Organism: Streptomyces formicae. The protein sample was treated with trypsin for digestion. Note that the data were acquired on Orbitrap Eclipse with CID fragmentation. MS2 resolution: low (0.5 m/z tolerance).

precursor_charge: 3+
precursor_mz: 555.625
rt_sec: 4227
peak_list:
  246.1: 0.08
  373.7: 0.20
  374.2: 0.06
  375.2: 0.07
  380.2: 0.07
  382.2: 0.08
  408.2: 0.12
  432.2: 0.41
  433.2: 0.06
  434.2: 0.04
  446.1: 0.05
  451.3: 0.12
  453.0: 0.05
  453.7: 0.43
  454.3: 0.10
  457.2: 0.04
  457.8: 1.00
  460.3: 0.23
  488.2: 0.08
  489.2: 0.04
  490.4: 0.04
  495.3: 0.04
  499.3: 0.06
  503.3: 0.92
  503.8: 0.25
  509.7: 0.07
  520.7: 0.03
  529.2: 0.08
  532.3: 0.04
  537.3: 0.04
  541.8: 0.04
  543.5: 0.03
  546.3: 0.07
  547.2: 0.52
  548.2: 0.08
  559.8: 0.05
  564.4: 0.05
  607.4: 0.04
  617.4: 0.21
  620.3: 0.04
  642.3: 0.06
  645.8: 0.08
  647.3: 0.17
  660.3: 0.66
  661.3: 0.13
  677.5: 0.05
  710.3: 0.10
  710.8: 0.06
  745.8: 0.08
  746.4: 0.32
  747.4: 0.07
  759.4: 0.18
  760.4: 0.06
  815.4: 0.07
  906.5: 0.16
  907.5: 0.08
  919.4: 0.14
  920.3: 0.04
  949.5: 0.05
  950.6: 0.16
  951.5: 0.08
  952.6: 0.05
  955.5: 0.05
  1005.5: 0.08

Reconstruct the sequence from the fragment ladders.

The precursor appears at m/z 555.625 with charge 3+; its neutral mass is 1663.853 Da.

The y series is read from the C-terminus and starts from water plus a proton (19.018):
y2 246.1: +227.1 = a gap that could be A + R, or L/I + N, or Q + V
y3 375.2: +129.1 = E
y4 432.2: +57.0 = G
y5 547.2: +115.0 = D
y6 660.3: +113.1 = L/I
y7 759.4: +99.1 = V
y8 919.4: +160.0 = C(+57.02)
From the end of the y ladder to the whole peptide (MH+): 745.5 = an unread stretch

Series: b; read from: N-terminus; start: a proton (1.007):
b? 532.3: +531.3 = a gap that could be A + R, or L/I + N, or Q + V, after taking off the terminal +304.21
b? 647.3: +115.0 = D
b? 746.4: +99.1 = V
b? 906.5: +160.1 = C(+57.02)
b? 1005.5: +99.0 = V

Result: {531.3}DVC[Carbamidomethyl]VLDGE{227.1}, incomplete where a mass is shown. Each L may be isoleucine.

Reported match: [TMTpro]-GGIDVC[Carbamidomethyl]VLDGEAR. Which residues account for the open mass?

531.3 Da is [TMTpro]-GGI, whose residues add up to 531.334.
227.1 Da is AR, whose residues add up to 227.138.
Peptide mass: 1663.852 Da (calculated).

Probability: 0.99
Marked peaks: y2 (246.1) | y3 (375.2) | y4 (432.2) | y5 (547.2) | y6 (660.3) | y7 (759.4) | y7++ (380.2) | y8 (919.4) | y8++ (460.3) | y9++ (509.7) | b3 (532.3) | b4 (647.3) | b5 (746.4) | b5++ (373.7) | b6 (906.5) | b6++ (453.7) | b7 (1005.5) | b7++ (503.3) | b8++ (559.8) | b9++ (617.4) | b10++ (645.8) | b11++ (710.3) | b12++ (745.8) | y5-H2O (529.2) | y6-H2O (642.3) | y8-H2O++ (451.3) | y4 13C (433.2) | y5 13C (548.2) | y6 13C (661.3) | b5 13C (747.4) | y7 13C (760.4) | b6 13C (907.5) | y8 13C (920.3)